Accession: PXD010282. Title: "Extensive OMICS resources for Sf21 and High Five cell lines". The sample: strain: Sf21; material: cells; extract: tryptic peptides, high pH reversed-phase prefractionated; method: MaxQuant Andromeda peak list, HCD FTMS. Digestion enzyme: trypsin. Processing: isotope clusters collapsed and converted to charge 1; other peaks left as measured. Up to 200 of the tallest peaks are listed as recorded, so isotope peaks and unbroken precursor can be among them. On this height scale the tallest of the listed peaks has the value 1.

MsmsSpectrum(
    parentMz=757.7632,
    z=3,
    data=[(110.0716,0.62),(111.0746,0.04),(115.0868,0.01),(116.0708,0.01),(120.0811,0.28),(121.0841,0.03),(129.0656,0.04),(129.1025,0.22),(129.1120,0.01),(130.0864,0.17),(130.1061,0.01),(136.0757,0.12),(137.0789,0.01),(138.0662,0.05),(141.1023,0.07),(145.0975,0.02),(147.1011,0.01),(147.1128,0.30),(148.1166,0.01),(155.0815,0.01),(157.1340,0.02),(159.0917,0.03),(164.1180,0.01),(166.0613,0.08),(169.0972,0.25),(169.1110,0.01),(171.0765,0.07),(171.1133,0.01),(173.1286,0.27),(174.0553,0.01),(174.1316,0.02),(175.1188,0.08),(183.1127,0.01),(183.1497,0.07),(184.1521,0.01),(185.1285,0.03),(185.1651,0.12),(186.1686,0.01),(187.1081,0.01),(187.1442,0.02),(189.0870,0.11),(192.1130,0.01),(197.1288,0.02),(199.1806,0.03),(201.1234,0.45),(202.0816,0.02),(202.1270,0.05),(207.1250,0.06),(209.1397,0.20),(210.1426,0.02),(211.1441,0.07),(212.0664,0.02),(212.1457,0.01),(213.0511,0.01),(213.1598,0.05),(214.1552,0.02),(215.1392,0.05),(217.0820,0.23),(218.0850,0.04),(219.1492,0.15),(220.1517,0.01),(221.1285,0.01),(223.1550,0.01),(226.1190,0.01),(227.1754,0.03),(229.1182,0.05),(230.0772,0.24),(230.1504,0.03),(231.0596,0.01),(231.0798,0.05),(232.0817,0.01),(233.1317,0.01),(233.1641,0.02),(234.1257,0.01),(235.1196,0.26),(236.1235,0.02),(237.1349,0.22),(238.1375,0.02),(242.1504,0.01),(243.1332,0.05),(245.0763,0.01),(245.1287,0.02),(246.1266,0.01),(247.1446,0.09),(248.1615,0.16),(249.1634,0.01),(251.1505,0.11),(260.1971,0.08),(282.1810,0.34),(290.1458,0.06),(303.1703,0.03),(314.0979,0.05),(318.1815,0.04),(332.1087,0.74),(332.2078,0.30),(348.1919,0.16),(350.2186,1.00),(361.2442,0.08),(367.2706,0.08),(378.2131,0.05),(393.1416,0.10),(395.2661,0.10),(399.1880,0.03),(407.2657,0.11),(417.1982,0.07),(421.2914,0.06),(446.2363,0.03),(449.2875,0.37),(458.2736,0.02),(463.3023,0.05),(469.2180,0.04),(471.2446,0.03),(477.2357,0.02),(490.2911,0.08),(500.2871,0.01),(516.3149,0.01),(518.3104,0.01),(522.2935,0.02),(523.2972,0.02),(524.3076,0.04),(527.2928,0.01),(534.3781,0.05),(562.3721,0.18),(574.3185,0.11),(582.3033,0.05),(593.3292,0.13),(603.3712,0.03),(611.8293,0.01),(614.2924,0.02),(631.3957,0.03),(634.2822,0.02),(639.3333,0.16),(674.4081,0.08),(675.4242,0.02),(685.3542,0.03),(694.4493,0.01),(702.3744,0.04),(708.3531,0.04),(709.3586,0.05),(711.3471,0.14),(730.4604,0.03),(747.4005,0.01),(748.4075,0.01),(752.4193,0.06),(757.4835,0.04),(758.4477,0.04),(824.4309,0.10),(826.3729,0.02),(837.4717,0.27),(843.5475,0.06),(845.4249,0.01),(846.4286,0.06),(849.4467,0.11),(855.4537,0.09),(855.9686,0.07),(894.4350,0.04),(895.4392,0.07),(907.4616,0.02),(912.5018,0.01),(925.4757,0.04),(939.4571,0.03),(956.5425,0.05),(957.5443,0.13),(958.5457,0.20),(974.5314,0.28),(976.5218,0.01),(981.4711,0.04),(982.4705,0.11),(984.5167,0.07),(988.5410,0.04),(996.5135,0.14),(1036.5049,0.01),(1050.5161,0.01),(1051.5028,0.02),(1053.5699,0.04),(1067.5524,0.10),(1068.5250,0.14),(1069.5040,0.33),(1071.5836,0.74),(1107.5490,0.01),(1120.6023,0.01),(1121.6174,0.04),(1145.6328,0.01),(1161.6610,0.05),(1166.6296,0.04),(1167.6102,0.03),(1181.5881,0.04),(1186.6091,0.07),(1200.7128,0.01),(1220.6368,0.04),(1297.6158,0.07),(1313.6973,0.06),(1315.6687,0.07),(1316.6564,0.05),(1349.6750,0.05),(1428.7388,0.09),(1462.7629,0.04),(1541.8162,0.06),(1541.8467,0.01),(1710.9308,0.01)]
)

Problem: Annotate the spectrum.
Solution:
* 110.07 = immonium H
* 111.07 = immonium H M+1
* 116.07 = y2-NH3^2
* 129.10 = y1-H2O
* 130.09 = y1-NH3
* 130.11 = y1-H2O M+1
* 136.08 = immonium Y
* 137.08 = immonium Y M+1
* 147.11 = y1
* 148.12 = y1 M+1
* 185.17 = a2
* 186.17 = a2 M+1
* 213.16 = b2
* 230.15 = y2-H2O
* 237.13 = y4-NH3^2
* 248.16 = y2
* 249.16 = y2 M+1
* 282.18 = int(LPA)
* 332.21 = b3-H2O
* 348.19 = int(YAL)
* 350.22 = b3
* 361.24 = y3
* 395.27 = int(LPAL)
* 421.29 = a4
* 449.29 = b4
* 463.30 = int(LHVL)
* 469.22 = int(PHYA)
* 471.24 = int(LLED)
* 477.24 = int(YALE)
* 490.29 = y4
* 524.31 = int(PALLE)
* 527.29 = y9-H2O^2
* 534.38 = a5
* 562.37 = b5
* 582.30 = int(PHYAL)
* 603.37 = y5
* 639.33 = int(PALLED)
* 674.41 = y6
* 711.35 = int(PHYALE)
* 730.46 = b7
* 837.47 = y7
* 843.55 = b8
* 855.45 = y15^2
* 974.53 = y8
* 1053.57 = y9-H2O
* 1071.58 = y9
* 1186.61 = y10
* 1428.74 = y12
* 1541.82 = y13

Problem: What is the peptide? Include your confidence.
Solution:
1) VLHVLPALLEDPHYALELTK, 99%